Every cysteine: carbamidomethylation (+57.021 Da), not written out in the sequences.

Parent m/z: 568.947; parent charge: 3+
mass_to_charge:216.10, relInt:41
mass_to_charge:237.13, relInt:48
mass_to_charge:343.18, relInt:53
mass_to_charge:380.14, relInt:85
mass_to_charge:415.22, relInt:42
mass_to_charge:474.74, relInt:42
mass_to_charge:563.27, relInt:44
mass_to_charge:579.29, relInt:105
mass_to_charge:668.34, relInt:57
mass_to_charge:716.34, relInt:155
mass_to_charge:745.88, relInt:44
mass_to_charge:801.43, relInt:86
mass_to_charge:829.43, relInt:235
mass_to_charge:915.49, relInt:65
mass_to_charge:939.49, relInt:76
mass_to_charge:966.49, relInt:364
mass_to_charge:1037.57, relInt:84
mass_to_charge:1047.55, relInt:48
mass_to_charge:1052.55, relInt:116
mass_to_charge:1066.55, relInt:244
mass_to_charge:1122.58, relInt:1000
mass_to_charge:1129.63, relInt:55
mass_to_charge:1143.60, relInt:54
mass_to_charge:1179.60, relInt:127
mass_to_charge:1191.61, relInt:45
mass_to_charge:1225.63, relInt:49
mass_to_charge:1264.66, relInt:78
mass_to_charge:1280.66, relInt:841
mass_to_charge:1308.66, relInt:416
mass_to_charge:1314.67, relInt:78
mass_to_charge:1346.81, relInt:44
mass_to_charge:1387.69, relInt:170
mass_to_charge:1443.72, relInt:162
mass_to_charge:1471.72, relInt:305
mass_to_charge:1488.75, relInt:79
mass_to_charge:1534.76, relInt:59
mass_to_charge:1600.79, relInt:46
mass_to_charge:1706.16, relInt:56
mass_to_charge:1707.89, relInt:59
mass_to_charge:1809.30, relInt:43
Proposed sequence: HVNIDHLHVGWYQS, almost certain, 99%
Formula: C78H109N23O21 | Calculated monoisotopic mass: 1703.8168 Da | Bond coverage: 8 of 13 | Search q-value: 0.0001 | Protein: Eukaryotic translation initiation factor 3 subunit H (Eif3h, Q91WK2) | Location: 109-122 | Taxon: Mus musculus
Peak labels:
ion	m/z
y2-H2O	216.10
b2	237.13
internal VGW	343.18
y3-NH3	380.14
b7^2+	415.22
b8-H2O^2+	474.74
parent-NH3^3+	563.27
b5	579.29
b6	716.34
a7	801.43
b7	829.43
b8	966.49
b9-H2O	1047.55
b10	1122.58
a11	1280.66
b11	1308.66
a12	1443.72
b12	1471.72

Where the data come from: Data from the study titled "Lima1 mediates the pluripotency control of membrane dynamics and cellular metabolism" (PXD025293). Origin (species): Mus musculus. Experimental condition: treatment: proximity-dependent biotinylation of Lima1 interactors; extract: anti-biotin antibody enrichment of biotinylated peptides. Proteolysis was carried out with trypsin. Data acquired on timsTOF Pro. The software merged each recognised isotope cluster into one peak at charge 1.